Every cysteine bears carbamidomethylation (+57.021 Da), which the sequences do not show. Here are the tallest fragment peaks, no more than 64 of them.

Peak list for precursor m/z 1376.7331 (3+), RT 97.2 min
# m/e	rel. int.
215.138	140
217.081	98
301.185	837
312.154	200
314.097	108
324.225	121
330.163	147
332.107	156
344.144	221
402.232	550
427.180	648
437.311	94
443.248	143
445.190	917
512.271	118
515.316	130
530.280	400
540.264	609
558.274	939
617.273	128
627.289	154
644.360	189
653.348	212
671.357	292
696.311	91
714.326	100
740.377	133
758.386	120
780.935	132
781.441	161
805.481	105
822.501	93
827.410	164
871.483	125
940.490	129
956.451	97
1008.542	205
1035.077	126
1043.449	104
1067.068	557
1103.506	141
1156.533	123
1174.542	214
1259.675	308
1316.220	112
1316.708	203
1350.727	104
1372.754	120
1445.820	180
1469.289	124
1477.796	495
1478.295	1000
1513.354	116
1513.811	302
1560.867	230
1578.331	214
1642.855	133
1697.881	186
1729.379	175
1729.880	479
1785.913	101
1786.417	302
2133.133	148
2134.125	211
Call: LDDTIISSEEAPILIGNTLPLTNM[+15.9949]PLGTAIHNIEITPGK
Assignment confidence: 0.99
Formula: C182H303N45O61S
Precursor error: +1.5 ppm
Bonds covered: 18 of 38
Peak identities: internal TI 215.138, internal DT 217.081, y3 301.185, internal DTI-H2O 312.154, internal DDT-H2O 314.097, internal PIL 324.225, internal DTI 330.163, internal DDT 332.107, b3 344.144, y4 402.232, b4-H2O 427.180, internal PILI 437.311, internal DTII 443.248, b4 445.190, y5 515.316, a5 530.280, b5-H2O 540.264, b5 558.274, y6 644.360, b6-H2O 653.348, b6 671.357, b7-H2O 740.377, b7 758.386, y15^2 780.935, y15^2 M+1 781.441, b8-H2O 827.410, y8 871.483, b9-H2O 956.451, y9 1008.542, y20^2 1067.068, b10 1103.506, b11-H2O 1156.533, b11 1174.542, y24^2 1259.675, y13 1350.727, y26^2 1372.754, y28-NH3^2 1469.289, y15 1560.867, y20 2133.133, y20 M+1 2134.125

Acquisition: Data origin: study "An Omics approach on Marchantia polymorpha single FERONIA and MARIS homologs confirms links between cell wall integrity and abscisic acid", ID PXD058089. The biological source of the sample is Marchantia polymorpha. The sample: run type: fraction series; material: thallus with rhizoids; pooled conditions: Tak-1, Tak-2, Mpfer-1, Mpmri-1; extract: strong cation exchange fractionation; fraction: SCX fraction 7. Enzyme used for proteolysis: trypsin. MS instrument: Q Exactive Plus | fragmentation: HCD.